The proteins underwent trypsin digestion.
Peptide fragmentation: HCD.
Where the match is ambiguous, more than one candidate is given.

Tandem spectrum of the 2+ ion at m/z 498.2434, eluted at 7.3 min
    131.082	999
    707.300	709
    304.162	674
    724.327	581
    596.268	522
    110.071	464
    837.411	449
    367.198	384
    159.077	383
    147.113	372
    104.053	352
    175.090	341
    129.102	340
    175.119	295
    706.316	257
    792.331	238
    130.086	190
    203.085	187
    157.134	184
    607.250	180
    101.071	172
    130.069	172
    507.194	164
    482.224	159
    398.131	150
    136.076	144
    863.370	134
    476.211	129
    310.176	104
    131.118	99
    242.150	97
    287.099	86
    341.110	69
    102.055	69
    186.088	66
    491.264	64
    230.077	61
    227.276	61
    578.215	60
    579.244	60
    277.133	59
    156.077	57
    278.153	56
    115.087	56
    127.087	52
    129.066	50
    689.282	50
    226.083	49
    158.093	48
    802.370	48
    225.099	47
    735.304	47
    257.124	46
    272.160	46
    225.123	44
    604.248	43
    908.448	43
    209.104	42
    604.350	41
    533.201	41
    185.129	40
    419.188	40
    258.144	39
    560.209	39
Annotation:
mz,ion
101.07,imm Q
129.10,y(1)-H2O
130.09,y(1)-NH3
131.08,a(2)
136.08,imm Y
147.11,y(1)
157.13,AI-CO internal
159.08,b(2)
185.13,AI internal
230.08,ND internal
242.15,IQ internal
272.16,b(3)
287.10,NDG internal
310.18,y(2)
367.20,y(3)
482.22,y(4)
579.24,y(5)-NH3
596.27,y(5)
706.32,y(6)-H2O
707.30,y(6)-NH3
724.33,y(6)
837.41,y(7)
908.45,y(8)
Rank 1: SAIQNDGYK - 99%
Modified residues: none; Elemental formula: C42H66N12O16; Calculated monoisotopic mass: 994.4720 Da; Share of listed intensity explained: 56%; Bonds covered: 8 of 8; Residues the ladder does not order: none